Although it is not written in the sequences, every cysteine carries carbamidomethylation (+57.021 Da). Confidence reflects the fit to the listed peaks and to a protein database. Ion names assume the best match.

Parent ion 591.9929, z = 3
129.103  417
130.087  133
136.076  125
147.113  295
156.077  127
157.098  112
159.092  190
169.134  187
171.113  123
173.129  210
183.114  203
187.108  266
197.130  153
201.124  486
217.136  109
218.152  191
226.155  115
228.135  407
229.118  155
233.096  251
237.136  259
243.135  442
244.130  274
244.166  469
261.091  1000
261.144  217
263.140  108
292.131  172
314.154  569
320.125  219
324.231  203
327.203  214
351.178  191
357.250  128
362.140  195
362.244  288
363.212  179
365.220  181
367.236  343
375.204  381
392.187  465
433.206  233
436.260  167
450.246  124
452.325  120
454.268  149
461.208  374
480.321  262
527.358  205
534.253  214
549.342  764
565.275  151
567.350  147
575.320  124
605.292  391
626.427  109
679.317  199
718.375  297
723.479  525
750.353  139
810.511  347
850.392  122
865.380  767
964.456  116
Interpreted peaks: {"y1 +K": 147.113, "y2 +P": 244.166, "y3 +I": 357.250, "y5 +GL": 527.358, "y6 +V": 626.427, "y7 +P": 723.479, "y7++": 362.244, "y8 +S": 810.511, "b2 +VH": 237.136, "b3 +N": 351.178, "b4 +V": 450.246, "b5 +D": 565.275, "b6 +N": 679.317, "b7 +A": 750.353, "b8 +D": 865.380, "b9 +V": 964.456, "y1-H2O": 129.103, "y1-NH3": 130.087, "y2-H2O": 226.155, "y4-H2O": 452.325, "internal LIP": 324.231, "internal PVGL": 367.236, "internal PVGLI": 480.321}
First choice: VHNVDNADVSPVGLIPK
Estimated confidence: 0.99
PTMs: none | Elemental formula: C78H128N22O25 | Theoretical neutral mass: 1772.9421 Da | Mass error: +8.3 ppm | Cleavages seen: 14 of 16 | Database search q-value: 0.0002 | Protein's organism: Nematostella vectensis | Order taken from the database: V1-H2, G13-L14

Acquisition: Derived from Nematostella vectensis. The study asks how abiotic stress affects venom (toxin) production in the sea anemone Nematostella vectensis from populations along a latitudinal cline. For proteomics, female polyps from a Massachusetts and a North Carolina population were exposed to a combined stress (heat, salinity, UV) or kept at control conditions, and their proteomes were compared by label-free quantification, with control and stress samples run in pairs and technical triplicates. Sample details: material: whole polyps (3 females pooled); strain: North Carolina population; treatment: control (20 °C, normal conditions). enzyme=trypsin. Acquisition details: instrument Q Exactive, fragmentation HCD.